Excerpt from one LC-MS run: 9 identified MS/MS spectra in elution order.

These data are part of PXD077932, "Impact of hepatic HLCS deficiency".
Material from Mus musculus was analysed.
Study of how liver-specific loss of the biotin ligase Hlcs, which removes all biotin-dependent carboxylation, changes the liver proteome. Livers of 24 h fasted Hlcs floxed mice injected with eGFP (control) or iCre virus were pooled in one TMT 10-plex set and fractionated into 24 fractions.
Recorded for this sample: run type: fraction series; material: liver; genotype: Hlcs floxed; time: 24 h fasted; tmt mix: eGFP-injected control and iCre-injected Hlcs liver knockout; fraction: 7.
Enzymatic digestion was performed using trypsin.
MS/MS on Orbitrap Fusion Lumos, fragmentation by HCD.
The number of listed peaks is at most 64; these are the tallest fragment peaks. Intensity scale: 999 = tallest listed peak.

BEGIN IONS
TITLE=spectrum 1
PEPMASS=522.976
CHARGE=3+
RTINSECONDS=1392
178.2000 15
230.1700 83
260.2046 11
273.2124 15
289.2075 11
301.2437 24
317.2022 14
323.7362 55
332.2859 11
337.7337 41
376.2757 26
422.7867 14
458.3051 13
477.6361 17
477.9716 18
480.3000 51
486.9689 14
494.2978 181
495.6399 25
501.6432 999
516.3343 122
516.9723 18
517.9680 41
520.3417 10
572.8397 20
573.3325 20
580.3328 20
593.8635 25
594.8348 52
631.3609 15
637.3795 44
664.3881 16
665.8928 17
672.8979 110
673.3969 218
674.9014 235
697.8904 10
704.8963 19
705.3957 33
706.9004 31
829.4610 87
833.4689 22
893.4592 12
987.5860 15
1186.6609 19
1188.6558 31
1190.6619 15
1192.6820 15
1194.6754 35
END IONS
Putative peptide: [TMT6plex]-SK[TMT6plex]PTDGM[Oxidation]K[TMT6plex]
How sure: 90%
Molecular formula: C59[13C]12H122N13[15N]3O20S; Protein match: Kynurenine--oxoglutarate transaminase 3 (Kyat3, Q71RI9); Protein positions: 181-188; Residues whose order the peaks leave open: P3-D5, G6-M7
Fragment ions: 230.1700 (whole tag) | 289.2075 (a1) | 317.2022 (b1) | 337.7337 (b2²⁺) | 376.2757 (y1) | 494.2978 (b5²⁺) | 501.6432 (precursor-CH4SO³⁺) | 516.3343 (y3-CH4SO) | 516.9723 (precursor-H2O³⁺) | 580.3328 (y3) | 631.3609 (y4-CH4SO) | 829.4610 (y6-CH4SO) | 893.4592 (y6) | 987.5860 (b5)

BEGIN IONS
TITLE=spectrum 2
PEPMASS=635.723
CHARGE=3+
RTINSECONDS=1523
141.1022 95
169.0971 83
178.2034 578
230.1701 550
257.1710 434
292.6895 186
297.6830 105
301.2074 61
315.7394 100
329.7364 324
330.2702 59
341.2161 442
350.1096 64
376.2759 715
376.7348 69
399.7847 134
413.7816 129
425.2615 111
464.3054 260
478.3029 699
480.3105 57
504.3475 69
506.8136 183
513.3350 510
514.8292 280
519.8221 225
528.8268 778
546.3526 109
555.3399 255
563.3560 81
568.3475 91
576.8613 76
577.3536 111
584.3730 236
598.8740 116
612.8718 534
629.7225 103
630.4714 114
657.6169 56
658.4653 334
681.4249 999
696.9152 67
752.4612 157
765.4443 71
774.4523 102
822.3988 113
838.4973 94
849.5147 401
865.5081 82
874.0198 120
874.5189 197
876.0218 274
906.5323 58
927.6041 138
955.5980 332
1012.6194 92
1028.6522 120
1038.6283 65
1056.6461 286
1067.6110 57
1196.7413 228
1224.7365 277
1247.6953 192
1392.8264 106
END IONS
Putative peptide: [TMT6plex]-AK[TMT6plex]PAETPAPAHK[TMT6plex]
How sure: 99%
Molecular formula: C78[13C]12H148N19[15N]3O22; Protein match: Dihydrolipoyllysine-residue succinyltransferase component of 2-oxoglutarate dehydrogenase complex, mitochondrial (Dlst, Q9D2G2); Protein positions: 154-165; Residues whose order the peaks leave open: P3-A4
Fragment ions: 141.1022 (internal PA-CO) | 169.0971 (internal PA) | 230.1701 (whole tag) | 257.1710 (y2²⁺) | 292.6895 (y3²⁺) | 301.2074 (b1) | 329.7364 (b2²⁺) | 341.2161 (y4²⁺) | 376.2759 (y1) | 376.7348 (y5²⁺) | 413.7816 (b4²⁺) | 425.2615 (y6²⁺) | 478.3029 (b5²⁺) | 513.3350 (y2) | 519.8221 (b6-H2O²⁺) | 528.8268 (b6²⁺) | 568.3475 (b7-H2O²⁺) | 577.3536 (b7²⁺) | 584.3730 (y3) | 612.8718 (b8²⁺) | 629.7225 (precursor-H2O³⁺) | 630.4714 (a2) | 658.4653 (b2) | 681.4249 (y4) | 696.9152 (b10²⁺) | 752.4612 (y5) | 765.4443 (b11²⁺) | 849.5147 (y6) | 927.6041 (a5) | 955.5980 (b5) | 1028.6522 (a6) | 1038.6283 (b6-H2O) | 1056.6461 (b6) | 1196.7413 (a8) | 1224.7365 (b8) | 1247.6953 (y10) | 1392.8264 (b10)

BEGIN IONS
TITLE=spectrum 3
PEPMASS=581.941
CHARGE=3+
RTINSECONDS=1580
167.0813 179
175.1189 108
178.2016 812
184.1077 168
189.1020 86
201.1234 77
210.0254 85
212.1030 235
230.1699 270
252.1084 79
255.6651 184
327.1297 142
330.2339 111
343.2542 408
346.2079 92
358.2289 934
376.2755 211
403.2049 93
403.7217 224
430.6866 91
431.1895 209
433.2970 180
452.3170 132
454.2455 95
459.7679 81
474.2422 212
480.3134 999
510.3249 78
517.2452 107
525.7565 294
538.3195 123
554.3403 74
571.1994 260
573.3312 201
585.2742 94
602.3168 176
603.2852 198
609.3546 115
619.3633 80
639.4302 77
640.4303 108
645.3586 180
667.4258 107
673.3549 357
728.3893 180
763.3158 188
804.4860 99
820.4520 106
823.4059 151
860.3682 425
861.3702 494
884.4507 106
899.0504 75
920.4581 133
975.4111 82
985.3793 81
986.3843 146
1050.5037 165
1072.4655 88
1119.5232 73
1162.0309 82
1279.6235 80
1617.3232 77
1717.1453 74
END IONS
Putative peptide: [TMT6plex]-QPM[Oxidation]APNPC[Carbamidomethyl]EANGGR
How sure: 99%
Molecular formula: C67[13C]4H115N22[15N]O24S2; Protein match: Prolow-density lipoprotein receptor-related protein 1 (Lrp1, Q91ZX7); Protein positions: 1534-1547; Residues whose order the peaks leave open: P2-M3, P5-N6, N11-G13
Fragment ions: 175.1189 (y1) | 230.1699 (whole tag) | 330.2339 (a1) | 358.2289 (b1) | 403.2049 (y4) | 430.6866 (y8²⁺) | 474.2422 (y5) | 538.3195 (b3-CH4SO) | 585.2742 (y6-H2O) | 602.3168 (b3) | 603.2852 (y6) | 609.3546 (b4-CH4SO) | 645.3586 (a4) | 673.3549 (b4) | 763.3158 (y7) | 820.4520 (b6-CH4SO) | 860.3682 (y8) | 884.4507 (b6)

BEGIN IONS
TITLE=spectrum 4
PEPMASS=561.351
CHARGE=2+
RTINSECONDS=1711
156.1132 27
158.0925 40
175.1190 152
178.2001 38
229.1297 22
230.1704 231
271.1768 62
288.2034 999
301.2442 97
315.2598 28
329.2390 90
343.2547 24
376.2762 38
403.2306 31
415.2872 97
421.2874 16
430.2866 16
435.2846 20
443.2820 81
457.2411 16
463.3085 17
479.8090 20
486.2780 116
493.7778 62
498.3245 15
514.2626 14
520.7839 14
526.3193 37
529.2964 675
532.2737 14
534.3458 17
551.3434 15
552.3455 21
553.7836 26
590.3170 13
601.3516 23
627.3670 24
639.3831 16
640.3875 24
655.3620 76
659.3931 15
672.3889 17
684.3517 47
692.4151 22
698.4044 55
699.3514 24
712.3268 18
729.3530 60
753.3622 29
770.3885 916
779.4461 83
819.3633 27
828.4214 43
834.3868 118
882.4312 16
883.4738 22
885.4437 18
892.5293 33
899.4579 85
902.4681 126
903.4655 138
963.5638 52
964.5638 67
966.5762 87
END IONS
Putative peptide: [TMT6plex]-ISGTASK[TMT6plex]
How sure: 90%
Molecular formula: C43[13C]8H90N10[15N]2O15; Protein match: Lipoyl amidotransferase LIPT1, mitochondrial (Lipt1, Q8VCM4); Protein positions: 162-168; Residues whose order the peaks leave open: G3-T4
Fragment ions: 230.1704 (whole tag) | 315.2598 (a1) | 343.2547 (b1) | 376.2762 (y1) | 430.2866 (b2) | 463.3085 (y2) | 534.3458 (y3) | 552.3455 (precursor-H2O²⁺) | 659.3931 (b5) | 692.4151 (y5) | 779.4461 (y6)

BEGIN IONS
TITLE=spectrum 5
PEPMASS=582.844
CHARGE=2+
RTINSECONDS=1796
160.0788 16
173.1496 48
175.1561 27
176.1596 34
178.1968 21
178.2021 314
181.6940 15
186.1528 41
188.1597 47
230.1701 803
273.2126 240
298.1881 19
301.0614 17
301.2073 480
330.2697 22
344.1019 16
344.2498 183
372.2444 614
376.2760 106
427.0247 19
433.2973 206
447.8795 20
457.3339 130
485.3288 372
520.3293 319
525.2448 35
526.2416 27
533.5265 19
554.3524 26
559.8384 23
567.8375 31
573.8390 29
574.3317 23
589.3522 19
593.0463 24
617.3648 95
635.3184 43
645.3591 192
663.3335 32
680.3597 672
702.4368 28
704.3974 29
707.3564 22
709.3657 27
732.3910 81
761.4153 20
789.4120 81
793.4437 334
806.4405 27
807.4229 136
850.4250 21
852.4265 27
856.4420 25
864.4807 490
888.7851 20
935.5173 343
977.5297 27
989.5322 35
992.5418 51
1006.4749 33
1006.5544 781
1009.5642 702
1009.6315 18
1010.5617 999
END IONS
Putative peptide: [TMT6plex]-AAIC[Carbamidomethyl]SGK[TMT6plex]
How sure: 99%
Molecular formula: C44[13C]8H91N11[15N]2O14S; Residues whose order the peaks leave open: none
Fragment ions: 230.1701 (whole tag) | 273.2126 (a1) | 301.2073 (b1) | 344.2498 (a2) | 372.2444 (b2) | 376.2760 (y1) | 433.2973 (y2) | 457.3339 (a3) | 485.3288 (b3) | 520.3293 (y3) | 573.8390 (precursor-H2O²⁺) | 574.3317 (precursor-NH3²⁺) | 617.3648 (a4) | 645.3591 (b4) | 663.3335 (y4-NH3) | 680.3597 (y4) | 704.3974 (a5) | 732.3910 (b5) | 761.4153 (a6) | 789.4120 (b6) | 793.4437 (y5) | 864.4807 (y6)

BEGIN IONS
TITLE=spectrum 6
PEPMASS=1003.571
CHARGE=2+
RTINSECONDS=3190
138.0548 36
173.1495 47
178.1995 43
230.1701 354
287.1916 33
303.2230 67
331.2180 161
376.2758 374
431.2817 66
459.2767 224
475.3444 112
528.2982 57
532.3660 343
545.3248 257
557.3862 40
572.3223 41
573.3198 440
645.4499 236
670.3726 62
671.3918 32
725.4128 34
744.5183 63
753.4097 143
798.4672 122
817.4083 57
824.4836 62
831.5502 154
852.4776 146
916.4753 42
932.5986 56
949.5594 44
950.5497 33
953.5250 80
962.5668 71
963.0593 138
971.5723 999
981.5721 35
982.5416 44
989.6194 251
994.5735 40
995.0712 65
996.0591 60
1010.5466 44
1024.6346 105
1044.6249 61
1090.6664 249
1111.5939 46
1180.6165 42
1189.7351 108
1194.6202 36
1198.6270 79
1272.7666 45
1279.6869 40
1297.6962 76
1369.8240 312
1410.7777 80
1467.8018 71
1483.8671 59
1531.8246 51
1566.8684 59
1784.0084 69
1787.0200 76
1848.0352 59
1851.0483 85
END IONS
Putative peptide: [TMT6plex]-TQNPM[Oxidation]VTGTSVLGVK[TMT6plex]
How sure: 99%
Molecular formula: C81[13C]8H154N20[15N]2O27S; Protein match: Proteasome subunit beta type-4 (Psmb4, P99026); Protein positions: 46-60; Residues whose order the peaks leave open: none
Fragment ions: 230.1701 (whole tag) | 303.2230 (a1) | 331.2180 (b1) | 376.2758 (y1) | 431.2817 (a2) | 459.2767 (b2) | 475.3444 (y2) | 532.3660 (y3) | 545.3248 (a3) | 573.3198 (b3) | 645.4499 (y4) | 670.3726 (b4) | 744.5183 (y5) | 753.4097 (b5-CH4SO) | 817.4083 (b5) | 831.5502 (y6) | 852.4776 (b6-CH4SO) | 916.4753 (b6) | 932.5986 (y7) | 953.5250 (b7-CH4SO) | 971.5723 (precursor-CH4SO²⁺) | 989.6194 (y8) | 994.5735 (precursor-H2O²⁺) | 995.0712 (precursor-H2O²⁺ iso1) | 1010.5466 (b8-CH4SO) | 1090.6664 (y9) | 1111.5939 (b9-CH4SO) | 1189.7351 (y10) | 1198.6270 (b10-CH4SO) | 1272.7666 (y11-CH4SO) | 1297.6962 (b11-CH4SO) | 1369.8240 (y12-CH4SO) | 1410.7777 (b12-CH4SO) | 1467.8018 (b13-CH4SO) | 1483.8671 (y13-CH4SO) | 1566.8684 (b14-CH4SO)

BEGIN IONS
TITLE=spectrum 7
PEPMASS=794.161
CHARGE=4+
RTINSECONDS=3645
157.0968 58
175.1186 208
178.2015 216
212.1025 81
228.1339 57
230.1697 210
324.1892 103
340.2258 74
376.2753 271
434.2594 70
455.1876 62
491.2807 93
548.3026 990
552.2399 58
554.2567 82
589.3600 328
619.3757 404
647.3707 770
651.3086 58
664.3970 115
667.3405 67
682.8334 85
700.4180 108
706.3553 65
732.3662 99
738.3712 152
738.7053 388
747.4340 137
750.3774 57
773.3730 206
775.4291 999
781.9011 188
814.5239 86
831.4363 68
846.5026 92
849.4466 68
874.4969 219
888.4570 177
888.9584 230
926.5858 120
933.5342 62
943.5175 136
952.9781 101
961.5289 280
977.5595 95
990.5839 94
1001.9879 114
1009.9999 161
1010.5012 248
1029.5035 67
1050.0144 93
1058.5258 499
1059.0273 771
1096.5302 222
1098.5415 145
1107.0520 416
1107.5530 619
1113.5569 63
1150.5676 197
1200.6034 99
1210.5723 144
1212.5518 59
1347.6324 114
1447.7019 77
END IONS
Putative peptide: [TMT6plex]-GFGGVQVSPPNENVVVHNPSRPWWER
How sure: 99%
Molecular formula: C141[13C]4H214N41[15N]O39; Residues whose order the peaks leave open: G1-F2, H17-N18, P19-R21, P22-E25
Fragment ions: 157.0968 (internal GV) | 175.1186 (y1) | 212.1025 (internal PN) | 228.1339 (internal VQ) | 230.1697 (whole tag) | 434.2594 (b2) | 455.1876 (internal PNEN) | 491.2807 (b3) | 548.3026 (b4) | 552.2399 (internal PPNEN) | 554.2567 (internal PNENV) | 619.3757 (a5) | 647.3707 (b5) | 651.3086 (internal PPNENV) | 682.8334 (y10²⁺) | 732.3662 (y11²⁺) | 738.3712 (y18³⁺) | 738.7053 (y18³⁺ iso1) | 747.4340 (a6) | 773.3730 (y5) | 775.4291 (b6) | 781.9011 (y12²⁺) | 831.4363 (y13²⁺) | 846.5026 (a7) | 874.4969 (b7) | 888.4570 (y14²⁺) | 888.9584 (y14²⁺ iso1) | 933.5342 (a8) | 943.5175 (b8-H2O) | 952.9781 (y15²⁺) | 961.5289 (b8) | 1009.9999 (y16²⁺) | 1010.5012 (y16²⁺ iso1) | 1050.0144 (y17-NH3²⁺) | 1058.5258 (y17²⁺) | 1059.0273 (y17²⁺ iso1) | 1096.5302 (y8-NH3) | 1098.5415 (y18-NH3²⁺) | 1107.0520 (y18²⁺) | 1107.5530 (y18²⁺ iso1) | 1113.5569 (y8) | 1150.5676 (y19²⁺) | 1210.5723 (y9-NH3) | 1347.6324 (y10-NH3)

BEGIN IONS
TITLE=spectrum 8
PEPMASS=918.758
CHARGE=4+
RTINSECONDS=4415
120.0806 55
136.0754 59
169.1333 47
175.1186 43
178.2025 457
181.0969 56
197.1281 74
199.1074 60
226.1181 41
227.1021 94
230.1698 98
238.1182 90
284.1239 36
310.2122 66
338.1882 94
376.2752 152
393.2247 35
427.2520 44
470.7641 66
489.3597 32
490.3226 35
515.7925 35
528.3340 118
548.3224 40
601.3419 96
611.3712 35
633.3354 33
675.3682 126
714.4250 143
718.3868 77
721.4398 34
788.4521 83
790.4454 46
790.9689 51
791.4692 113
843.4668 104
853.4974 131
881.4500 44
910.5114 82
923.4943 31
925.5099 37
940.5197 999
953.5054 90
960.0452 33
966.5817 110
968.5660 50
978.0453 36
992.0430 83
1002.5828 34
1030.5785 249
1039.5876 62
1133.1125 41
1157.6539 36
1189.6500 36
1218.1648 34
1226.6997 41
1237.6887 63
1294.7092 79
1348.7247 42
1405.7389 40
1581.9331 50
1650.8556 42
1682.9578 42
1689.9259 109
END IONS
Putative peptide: [TMT6plex]-VAQM[Oxidation]LEIPVLLTEHYPQGLGPTVPELGAQGLR
How sure: 99%
Molecular formula: C163[13C]4H272N41[15N]O48S; Protein match: Isochorismatase domain-containing protein 2B (Isoc2b, Q9DCC7); Protein positions: 47-78; Residues whose order the peaks leave open: V1-Q3, E6-I7, P8-V9, L10-E13, P16-G18, P21-T22, G27-L31
Fragment ions: 136.0754 (Y immonium) | 169.1333 (internal PV-CO) | 175.1186 (y1) | 181.0969 (internal PT-H2O) | 197.1281 (internal PV) | 199.1074 (internal PT) | 226.1181 (internal PQ) | 227.1021 (internal PE) | 230.1698 (whole tag) | 310.2122 (internal IPV) | 470.7641 (y9²⁺) | 528.3340 (b3) | 601.3419 (y6) | 611.3712 (b4-CH4SO) | 675.3682 (b4) | 714.4250 (y7) | 788.4521 (b5) | 843.4668 (y8) | 853.4974 (b6-CH4SO) | 910.5114 (b14²⁺) | 923.4943 (y9-NH3) | 940.5197 (y9) | 966.5817 (b7-CH4SO) | 992.0430 (b15²⁺) | 1002.5828 (a7) | 1030.5785 (b7) | 1039.5876 (y10) | 1133.1125 (b18²⁺) | 1189.6500 (b19²⁺) | 1218.1648 (b20²⁺) | 1226.6997 (b9) | 1237.6887 (y12) | 1294.7092 (y13) | 1682.9578 (b13) | 1689.9259 (y17)

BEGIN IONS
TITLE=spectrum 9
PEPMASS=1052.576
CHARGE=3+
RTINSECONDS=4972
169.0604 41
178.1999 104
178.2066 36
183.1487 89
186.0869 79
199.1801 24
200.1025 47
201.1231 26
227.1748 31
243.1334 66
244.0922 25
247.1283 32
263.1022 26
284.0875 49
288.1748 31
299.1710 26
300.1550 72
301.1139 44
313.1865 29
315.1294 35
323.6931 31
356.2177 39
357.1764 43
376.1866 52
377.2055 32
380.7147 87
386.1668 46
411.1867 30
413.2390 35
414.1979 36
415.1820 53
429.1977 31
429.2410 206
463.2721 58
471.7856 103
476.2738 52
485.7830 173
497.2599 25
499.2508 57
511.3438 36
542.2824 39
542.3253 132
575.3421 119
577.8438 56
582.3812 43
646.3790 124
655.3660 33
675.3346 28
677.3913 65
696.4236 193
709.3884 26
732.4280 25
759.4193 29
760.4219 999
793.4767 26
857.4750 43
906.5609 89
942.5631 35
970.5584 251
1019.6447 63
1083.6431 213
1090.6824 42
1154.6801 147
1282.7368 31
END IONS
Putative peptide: [TMT6plex]-M[Oxidation]VVANPILAQADIDFLLGELELLGQDL
How sure: 90%
Molecular formula: C140[13C]4H236N31[15N]O44S; Protein match: Cysteine sulfinic acid decarboxylase (Csad, Q9DBE0); Protein positions: 467-493; Residues whose order the peaks leave open: A11-Q25, D26-L27
Fragment ions: 186.0869 (internal AN) | 199.1801 (internal IL-CO) | 200.1025 (internal AQ) | 227.1748 (internal IL) | 243.1334 (internal EL) | 244.0922 (internal QD) | 247.1283 (y2) | 263.1022 (internal DF) | 299.1710 (internal LGQ) | 300.1550 (internal ADI) | 301.1139 (internal GQD) | 313.1865 (internal LAQ) | 315.1294 (internal QAD) | 356.2177 (internal LEL) | 357.1764 (y3-H2O) | 376.1866 (internal IDF) | 377.2055 (b1) | 386.1668 (internal AQAD) | 413.2390 (internal LLGE) | 414.1979 (y4-H2O) | 415.1820 (y4-NH3) | 429.1977 (internal GELE) | 476.2738 (b2) | 511.3438 (b3-CH4SO) | 575.3421 (b3) | 582.3812 (b4-CH4SO) | 646.3790 (b4) | 696.4236 (b5-CH4SO) | 732.4280 (a5) | 760.4219 (b5) | 793.4767 (b6-CH4SO) | 857.4750 (b6) | 906.5609 (b7-CH4SO) | 942.5631 (a7) | 970.5584 (b7) | 1019.6447 (b8-CH4SO) | 1083.6431 (b8) | 1090.6824 (b9-CH4SO) | 1154.6801 (b9) | 1282.7368 (b10)